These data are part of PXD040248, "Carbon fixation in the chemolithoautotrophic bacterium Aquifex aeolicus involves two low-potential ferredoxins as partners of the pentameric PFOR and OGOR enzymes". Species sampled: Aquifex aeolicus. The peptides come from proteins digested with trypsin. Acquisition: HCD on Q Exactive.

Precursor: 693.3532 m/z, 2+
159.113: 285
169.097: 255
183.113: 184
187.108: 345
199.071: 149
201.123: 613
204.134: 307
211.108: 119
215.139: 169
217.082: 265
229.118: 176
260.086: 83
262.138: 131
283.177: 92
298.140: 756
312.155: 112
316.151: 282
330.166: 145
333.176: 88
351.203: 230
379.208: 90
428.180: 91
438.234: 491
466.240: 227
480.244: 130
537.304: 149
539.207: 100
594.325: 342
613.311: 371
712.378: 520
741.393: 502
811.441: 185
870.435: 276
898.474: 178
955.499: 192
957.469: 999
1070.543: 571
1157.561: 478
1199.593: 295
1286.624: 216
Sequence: VSELSEFGVSFGK, almost certain, 99%
Formula: C63H96N14O21
Calculated mass: 1384.6874 Da
Precursor error: +3.2 ppm
Intensity explained: 69%
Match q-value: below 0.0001
Protein: Uncharacterized protein aq_1850 (aq_1850, O67702)
Position in protein: 182-194
Species: Aquifex aeolicus
Neutral mass: 1384.692 Da
Annotation: {"159.113": "a2", "169.097": "b2-H2O", "183.113": "int LS-H2O", "187.108": "b2", "199.071": "int SE-H2O", "201.123": "int LS", "204.134": "y2", "217.082": "int SE", "298.140": "b3-H2O", "312.155": "int SEL-H2O", "316.151": "b3", "330.166": "int SEL", "351.203": "y3", "438.234": "y4", "537.304": "y5", "594.325": "y6", "741.393": "y7", "870.435": "y8", "957.469": "y9", "1070.543": "y10", "1199.593": "y11", "1286.624": "y12"}